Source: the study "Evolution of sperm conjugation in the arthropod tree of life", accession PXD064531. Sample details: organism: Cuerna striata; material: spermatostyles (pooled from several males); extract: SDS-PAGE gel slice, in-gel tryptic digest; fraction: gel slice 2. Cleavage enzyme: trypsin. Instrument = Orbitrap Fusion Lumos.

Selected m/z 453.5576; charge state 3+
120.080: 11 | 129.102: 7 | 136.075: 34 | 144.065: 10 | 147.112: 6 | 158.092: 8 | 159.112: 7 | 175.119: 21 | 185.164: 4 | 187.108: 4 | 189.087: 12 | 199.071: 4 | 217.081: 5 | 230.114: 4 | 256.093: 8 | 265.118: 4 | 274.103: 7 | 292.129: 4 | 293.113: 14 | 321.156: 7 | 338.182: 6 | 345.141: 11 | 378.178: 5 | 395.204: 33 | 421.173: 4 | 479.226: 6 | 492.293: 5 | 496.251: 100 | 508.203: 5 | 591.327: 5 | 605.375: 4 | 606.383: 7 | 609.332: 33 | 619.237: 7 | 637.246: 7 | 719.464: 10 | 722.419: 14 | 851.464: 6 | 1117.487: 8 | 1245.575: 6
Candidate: DTGAYELITGYR
Confidence: 99%
Mods: none | Calculated mass: 1357.6514 Da | Matched intensity: 81% | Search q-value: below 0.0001 | Measured neutral mass: 1357.651 Da
Peak identities: 496.251 y4; 136.075 immonium Y; 609.332 y5; 395.204 y3; 175.119 y1; 722.419 y6; 293.113 internal-YE; 189.087 a2; 345.141 b4; 256.093 b3-H2O; 158.092 y1-NH3; 637.246 b6; 619.237 b6-H2O; 274.103 b3; 321.156 y2-NH3; 851.464 y7; 479.226 y4-NH3; 338.182 y2; 508.203 b5; 591.327 y5-H2O; 378.178 y3-NH3; 217.081 b2; 199.071 b2-H2O; 230.114 internal-TGA; 265.118 internal-YE-CO; 292.129 internal-GAY; 421.173 internal-GAYE